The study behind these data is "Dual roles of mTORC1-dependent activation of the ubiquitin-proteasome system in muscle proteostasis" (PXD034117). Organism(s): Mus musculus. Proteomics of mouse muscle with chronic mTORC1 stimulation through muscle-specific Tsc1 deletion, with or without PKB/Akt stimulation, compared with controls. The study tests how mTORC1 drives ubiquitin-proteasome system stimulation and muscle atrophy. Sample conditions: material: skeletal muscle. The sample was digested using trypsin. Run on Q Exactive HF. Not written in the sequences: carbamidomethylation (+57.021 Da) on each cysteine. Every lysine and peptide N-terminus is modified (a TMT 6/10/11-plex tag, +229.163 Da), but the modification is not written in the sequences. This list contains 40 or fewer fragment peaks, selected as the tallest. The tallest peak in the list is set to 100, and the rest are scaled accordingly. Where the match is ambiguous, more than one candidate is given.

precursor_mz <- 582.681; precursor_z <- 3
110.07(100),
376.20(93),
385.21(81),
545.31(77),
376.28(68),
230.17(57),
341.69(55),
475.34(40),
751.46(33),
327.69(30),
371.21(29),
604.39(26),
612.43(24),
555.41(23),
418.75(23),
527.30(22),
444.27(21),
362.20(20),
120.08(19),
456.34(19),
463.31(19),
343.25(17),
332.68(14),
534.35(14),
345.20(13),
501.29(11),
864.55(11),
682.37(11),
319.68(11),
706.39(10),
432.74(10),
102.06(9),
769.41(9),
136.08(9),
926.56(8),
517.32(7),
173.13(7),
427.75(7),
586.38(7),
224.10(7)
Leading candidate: DVTHSIIFEVK
Certainty: 99%
Calculated monoisotopic mass: 1745.0129 Da; Explained intensity: 73%; Bond coverage: 10 of 10; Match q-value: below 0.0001; Source protein: Ubiquitin-like modifier-activating enzyme ATG7 (Atg7, Q9D906); Position in protein: 274-284; Taxon: Mus musculus; Precursor neutral mass: 1745.021 Da; Residues whose order the peaks leave open: none
Identified fragments: Imm-E = 102.06; Imm-H = 110.07; Imm-F = 120.08; tag ion = 230.17; b4-H2O++ = 332.68; b4++ = 341.69; b1 = 345.20; b5-H2O++ = 376.20; y1 = 376.28; b5++ = 385.21; b6-H2O++ = 432.74; b2 = 444.27; y2 = 475.34; a3 = 517.32; b3-H2O = 527.30; b3 = 545.31; y3-H2O = 586.38; y3 = 604.39; b4 = 682.37; y4 = 751.46; b5 = 769.41; y5 = 864.55
Probable co-eluting peptide: ILVGPSEIGDASK/3 at m/z 582.02, with b2 = 456.34; y2 = 463.31; y3 = 534.35; b3 = 555.41; b4 = 612.43; y5 = 706.39